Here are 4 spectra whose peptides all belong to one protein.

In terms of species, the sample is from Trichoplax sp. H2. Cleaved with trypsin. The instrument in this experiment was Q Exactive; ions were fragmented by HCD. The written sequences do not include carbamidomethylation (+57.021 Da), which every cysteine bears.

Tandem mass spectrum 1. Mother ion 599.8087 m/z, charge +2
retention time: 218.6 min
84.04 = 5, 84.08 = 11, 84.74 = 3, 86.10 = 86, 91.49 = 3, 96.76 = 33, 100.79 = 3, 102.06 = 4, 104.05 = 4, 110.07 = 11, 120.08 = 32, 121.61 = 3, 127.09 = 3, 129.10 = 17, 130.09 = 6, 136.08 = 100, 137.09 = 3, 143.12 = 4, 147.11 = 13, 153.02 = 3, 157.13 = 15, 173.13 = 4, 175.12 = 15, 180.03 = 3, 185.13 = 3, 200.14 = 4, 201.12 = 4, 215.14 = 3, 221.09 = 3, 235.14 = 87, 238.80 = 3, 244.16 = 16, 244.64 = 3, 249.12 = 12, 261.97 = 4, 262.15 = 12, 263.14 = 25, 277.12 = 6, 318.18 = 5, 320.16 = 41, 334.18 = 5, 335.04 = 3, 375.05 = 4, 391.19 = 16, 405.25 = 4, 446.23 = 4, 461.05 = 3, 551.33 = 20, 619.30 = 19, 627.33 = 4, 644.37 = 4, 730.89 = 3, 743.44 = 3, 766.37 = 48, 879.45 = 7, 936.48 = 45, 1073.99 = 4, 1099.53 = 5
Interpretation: VYGLFLDESR
Probability: 99%
Assigned peaks: y1 at 175.12; y2 at 262.15; y3 at 391.19; y5 at 619.30; y6 at 766.37; y7 at 879.45; y8 at 936.48; b2 at 263.14; b3 at 320.16; a2 at 235.14; internal YG at 221.09; internal GLF at 318.18; internal YGL at 334.18; immonium E-H2O at 84.04; immonium L/I at 86.10; immonium E at 102.06; immonium F at 120.08; immonium Y at 136.08

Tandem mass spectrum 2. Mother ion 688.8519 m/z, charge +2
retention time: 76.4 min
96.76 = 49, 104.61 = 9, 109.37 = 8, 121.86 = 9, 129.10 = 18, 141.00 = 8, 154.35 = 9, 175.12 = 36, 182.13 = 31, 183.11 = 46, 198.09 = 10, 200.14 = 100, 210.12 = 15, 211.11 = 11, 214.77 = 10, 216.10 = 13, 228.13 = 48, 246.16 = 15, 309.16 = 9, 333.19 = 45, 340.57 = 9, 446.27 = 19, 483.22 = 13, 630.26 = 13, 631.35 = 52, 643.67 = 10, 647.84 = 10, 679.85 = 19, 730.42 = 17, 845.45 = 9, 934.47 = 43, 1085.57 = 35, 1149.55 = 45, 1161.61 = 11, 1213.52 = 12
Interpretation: QVSQGM[+15.9949]VGQLSAR
Probability: 99%
Assigned peaks: y1 at 175.12; y2 at 246.16; y3 at 333.19; y4 at 446.27; y6 at 631.35; y7 at 730.42; y9 at 934.47; b2 at 228.13; y11-CH4SO at 1085.57; b2-H2O at 210.12; b2-NH3 at 211.11; b5-NH3 at 483.22; a2 at 200.14; precursor-H2O²⁺ at 679.85; internal SQ-H2O at 198.09; internal SQ at 216.10

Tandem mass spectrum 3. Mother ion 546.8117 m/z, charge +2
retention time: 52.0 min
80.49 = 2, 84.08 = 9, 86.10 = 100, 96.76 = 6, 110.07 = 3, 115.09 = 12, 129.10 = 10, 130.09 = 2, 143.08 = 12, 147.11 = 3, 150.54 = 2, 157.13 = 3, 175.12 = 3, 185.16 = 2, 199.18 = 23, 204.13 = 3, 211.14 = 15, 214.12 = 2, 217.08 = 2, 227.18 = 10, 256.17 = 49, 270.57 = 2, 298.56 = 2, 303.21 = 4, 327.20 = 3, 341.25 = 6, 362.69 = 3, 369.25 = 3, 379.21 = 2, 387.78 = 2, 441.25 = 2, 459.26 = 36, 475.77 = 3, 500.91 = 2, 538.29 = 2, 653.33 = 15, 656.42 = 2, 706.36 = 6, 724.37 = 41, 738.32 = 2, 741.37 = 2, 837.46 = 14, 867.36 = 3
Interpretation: AALIAGHPGTGK
Probability: 99%
Assigned peaks: y1 at 147.11; y2 at 204.13; y5 at 459.26; y7 at 653.33; y8 at 724.37; y8²⁺ at 362.69; y9 at 837.46; y10²⁺ at 475.77; b2 at 143.08; b3 at 256.17; b4 at 369.25; y1-H2O at 129.10; y1-NH3 at 130.09; y5-H2O at 441.25; y8-H2O at 706.36; a2 at 115.09; a4 at 341.25; precursor-NH3²⁺ at 538.29; internal LI-CO at 199.18; internal LI at 227.18; internal IAGH at 379.21; immonium K-NH3 at 84.08; immonium L/I at 86.10; immonium H at 110.07

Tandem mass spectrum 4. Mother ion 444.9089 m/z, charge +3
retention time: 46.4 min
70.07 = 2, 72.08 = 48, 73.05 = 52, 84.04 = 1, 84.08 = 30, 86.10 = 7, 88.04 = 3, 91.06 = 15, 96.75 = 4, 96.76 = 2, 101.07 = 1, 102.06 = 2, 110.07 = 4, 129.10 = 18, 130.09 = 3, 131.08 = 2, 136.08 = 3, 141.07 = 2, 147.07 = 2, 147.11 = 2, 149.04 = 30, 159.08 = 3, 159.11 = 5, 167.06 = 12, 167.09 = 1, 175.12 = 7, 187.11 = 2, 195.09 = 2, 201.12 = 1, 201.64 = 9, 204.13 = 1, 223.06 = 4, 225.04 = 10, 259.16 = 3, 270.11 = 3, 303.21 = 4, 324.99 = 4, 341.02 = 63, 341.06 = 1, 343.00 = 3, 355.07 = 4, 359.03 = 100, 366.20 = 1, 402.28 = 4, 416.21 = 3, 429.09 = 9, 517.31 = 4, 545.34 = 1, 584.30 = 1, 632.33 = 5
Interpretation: KGTEVSVDDVKR
Probability: 99%
Assigned peaks: y1 at 175.12; y2 at 303.21; y3 at 402.28; y3²⁺ at 201.64; y4 at 517.31; y4²⁺ at 259.16; y5 at 632.33; y6²⁺ at 366.20; b4 at 416.21; b6-H2O at 584.30; immonium V at 72.08; immonium E-H2O at 84.04; immonium K-NH3 at 84.08; immonium D at 88.04; immonium E at 102.06

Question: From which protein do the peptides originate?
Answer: RuvB-like helicase (TRIADDRAFT_36940, B3RKS2, Trichoplax adhaerens).

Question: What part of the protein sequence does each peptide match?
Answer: QVSQGMVGQLSAR (42-54), AALIAGHPGTGK (73-84), KGTEVSVDDVKR (418-429), VYGLFLDESR (430-439).

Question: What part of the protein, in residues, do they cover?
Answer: Covered residues: 47/476 (10%).